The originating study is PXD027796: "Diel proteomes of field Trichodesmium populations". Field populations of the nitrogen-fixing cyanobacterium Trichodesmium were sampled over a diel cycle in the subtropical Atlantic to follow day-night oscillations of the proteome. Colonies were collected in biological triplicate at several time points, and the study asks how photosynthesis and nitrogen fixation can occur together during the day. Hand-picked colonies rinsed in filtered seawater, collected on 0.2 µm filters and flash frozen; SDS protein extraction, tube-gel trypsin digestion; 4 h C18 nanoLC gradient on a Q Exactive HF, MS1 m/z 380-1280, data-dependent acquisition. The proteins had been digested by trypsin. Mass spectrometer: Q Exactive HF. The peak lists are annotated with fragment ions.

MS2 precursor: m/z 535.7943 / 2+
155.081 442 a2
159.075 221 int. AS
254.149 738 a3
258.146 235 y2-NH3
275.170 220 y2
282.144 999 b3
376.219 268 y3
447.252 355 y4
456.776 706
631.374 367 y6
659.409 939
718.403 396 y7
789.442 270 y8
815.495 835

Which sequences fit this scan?
[Gln->pyro-Glu]-QAVASAIATQK
Estimated probability: 99%

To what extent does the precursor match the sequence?
A theoretical m/z of 535.7957 puts the error at -2.5 ppm.

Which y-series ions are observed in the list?
y2, y3, y4, y6, y7 and y8.